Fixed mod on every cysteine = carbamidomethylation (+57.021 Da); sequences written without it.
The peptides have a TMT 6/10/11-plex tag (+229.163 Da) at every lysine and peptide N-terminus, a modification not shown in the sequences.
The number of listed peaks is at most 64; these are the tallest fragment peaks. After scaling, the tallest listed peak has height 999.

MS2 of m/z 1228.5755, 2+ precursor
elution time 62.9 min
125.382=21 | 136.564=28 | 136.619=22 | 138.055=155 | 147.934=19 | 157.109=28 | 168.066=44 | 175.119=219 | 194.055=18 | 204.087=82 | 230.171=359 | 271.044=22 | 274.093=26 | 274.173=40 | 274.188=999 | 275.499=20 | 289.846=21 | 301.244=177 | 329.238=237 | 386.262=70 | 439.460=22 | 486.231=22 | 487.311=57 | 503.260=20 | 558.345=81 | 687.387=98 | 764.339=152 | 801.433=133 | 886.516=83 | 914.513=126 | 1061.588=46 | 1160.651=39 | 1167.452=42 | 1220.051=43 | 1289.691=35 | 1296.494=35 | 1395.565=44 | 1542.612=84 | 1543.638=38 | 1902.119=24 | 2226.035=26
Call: VGTAENIFVECQDCTGGDVR, very strong
PTMs: only the fixed ones
Chemical formula: C98[13C]4H163N28[15N]O37S2
Precursor mass error: +2.2 ppm
Matched intensity: 84%
Backbone bonds with an ion: 14 of 19
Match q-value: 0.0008
Organism: Oreochromis niloticus
Order not shown by the fragments: C11-D13, C14-T15, G16-D18
Annotation: 274.188 -> y2, 230.171 -> whole tag, 329.238 -> b1, 175.119 -> y1, 301.244 -> a1, 764.339 -> y7, 801.433 -> b6, 914.513 -> b7, 687.387 -> b5, 1542.612 -> y13, 886.516 -> a7, 558.345 -> b4, 386.262 -> b2, 487.311 -> b3, 1061.588 -> b8, 1395.565 -> y12, 1220.051 -> precursor-17^2, 1167.452 -> y10, 1160.651 -> b9, 1296.494 -> y11, 1289.691 -> b10, 157.109 -> y1-18, 486.231 -> y5-17, 503.260 -> y5

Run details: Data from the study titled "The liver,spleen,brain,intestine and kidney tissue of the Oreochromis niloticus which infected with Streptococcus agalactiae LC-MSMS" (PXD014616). The sample under study is from Oreochromis niloticus niloticus. Recorded for this sample: fraction: 5. Protease used: trypsin. Spectra from Q Exactive, fragmentation method HCD.